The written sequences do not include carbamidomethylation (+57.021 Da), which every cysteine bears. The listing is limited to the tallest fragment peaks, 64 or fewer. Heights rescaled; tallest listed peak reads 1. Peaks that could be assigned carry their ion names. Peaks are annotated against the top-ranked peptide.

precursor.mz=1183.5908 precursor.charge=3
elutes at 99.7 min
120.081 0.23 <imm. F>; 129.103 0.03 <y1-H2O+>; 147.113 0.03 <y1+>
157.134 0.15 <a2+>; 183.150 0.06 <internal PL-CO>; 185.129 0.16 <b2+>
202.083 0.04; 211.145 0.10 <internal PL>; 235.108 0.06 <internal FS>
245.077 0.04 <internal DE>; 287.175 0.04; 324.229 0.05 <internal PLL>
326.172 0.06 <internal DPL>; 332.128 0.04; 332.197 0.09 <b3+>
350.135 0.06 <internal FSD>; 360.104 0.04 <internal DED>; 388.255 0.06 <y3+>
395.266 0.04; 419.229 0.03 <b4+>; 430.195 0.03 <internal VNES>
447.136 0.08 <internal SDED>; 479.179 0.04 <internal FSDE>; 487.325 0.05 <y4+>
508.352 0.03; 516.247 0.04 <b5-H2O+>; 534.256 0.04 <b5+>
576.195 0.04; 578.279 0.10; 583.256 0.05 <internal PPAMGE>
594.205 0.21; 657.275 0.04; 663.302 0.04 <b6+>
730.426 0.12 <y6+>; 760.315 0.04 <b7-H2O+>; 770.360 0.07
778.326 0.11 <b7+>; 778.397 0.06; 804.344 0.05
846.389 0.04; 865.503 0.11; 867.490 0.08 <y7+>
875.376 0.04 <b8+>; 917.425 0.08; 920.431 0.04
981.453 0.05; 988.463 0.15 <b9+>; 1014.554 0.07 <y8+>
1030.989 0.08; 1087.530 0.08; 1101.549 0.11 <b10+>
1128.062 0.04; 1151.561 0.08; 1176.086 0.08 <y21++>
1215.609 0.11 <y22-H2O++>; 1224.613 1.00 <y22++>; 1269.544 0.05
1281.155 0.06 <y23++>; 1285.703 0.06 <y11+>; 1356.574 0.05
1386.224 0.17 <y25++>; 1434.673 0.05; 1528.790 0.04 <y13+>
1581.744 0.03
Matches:
1) AIFSDEDPLLPPAMGEHTVNESAIFHGWVLQK [firm]
Elemental formula: C162H242N40O48S
Cleavages seen: 18 of 31
From protein: Conserved oligomeric Golgi complex subunit 8 (COG8, Q96MW5)
Protein's organism: Homo sapiens

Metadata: Organism(s): Homo sapiens. Sample details: material: bladder tissue; method: LC-MS/MS, Q Exactive HF. The digestion used trypsin. Fragmentation was carried out by HCD.